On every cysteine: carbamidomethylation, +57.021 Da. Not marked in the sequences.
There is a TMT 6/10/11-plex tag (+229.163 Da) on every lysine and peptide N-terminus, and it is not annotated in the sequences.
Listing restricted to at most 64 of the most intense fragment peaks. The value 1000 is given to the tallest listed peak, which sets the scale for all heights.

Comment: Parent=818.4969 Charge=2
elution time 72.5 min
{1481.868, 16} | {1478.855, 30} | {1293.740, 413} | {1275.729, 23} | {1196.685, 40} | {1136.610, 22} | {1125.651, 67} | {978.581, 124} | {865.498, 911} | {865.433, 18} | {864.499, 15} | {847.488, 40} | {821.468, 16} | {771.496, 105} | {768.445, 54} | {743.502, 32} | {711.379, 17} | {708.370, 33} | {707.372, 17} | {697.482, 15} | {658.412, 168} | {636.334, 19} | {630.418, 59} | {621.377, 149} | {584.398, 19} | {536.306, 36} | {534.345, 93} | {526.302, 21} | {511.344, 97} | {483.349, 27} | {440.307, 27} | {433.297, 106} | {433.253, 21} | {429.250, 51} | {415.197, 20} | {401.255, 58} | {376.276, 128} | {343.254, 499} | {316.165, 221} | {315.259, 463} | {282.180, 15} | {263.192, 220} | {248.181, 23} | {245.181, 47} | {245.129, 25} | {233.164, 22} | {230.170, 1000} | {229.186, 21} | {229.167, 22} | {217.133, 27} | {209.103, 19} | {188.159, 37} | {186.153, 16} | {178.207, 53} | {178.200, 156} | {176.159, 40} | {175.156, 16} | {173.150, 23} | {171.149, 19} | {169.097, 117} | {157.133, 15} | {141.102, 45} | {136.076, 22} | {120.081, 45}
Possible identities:
- IPAFLPFSTGK, 0.99
Molecular formula: C74[13C]8H128N14[15N]2O18 | Calculated monoisotopic mass: 1634.9802 Da | Matched intensity: 82% | Cleavages seen: 10 of 10 | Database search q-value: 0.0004 | From protein: Cytochrome P450 2A12 (Cyp2a12, P56593) | Protein positions: 424-434
Labelled peaks:
  376.28 y1
  433.30 y2
  534.35 y3
  621.38 y4
  768.45 y5
  865.50 y6
  433.25 y6^2+
  978.58 y7
  1125.65 y8
  1196.69 y9
  1293.74 y10
  343.25 b1
  440.31 b2
  511.34 b3
  658.41 b4
  771.50 b5
  847.49 y6-H2O
  1275.73 y10-H2O
  315.26 a1
  483.35 a3
  630.42 a4
  743.50 a5
  141.10 internal PA-CO
  169.10 internal PA
  217.13 internal PF-CO
  245.13 internal PF
  316.17 internal PAF
  429.25 internal PAFL
  526.30 internal PAFLP
  120.08 imm(F)
  230.17 whole tag

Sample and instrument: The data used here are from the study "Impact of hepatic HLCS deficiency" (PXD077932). Sample source (organism): Mus musculus. Proteolysis: trypsin. Spectra were acquired by HCD fragmentation; the instrument was Orbitrap Fusion Lumos.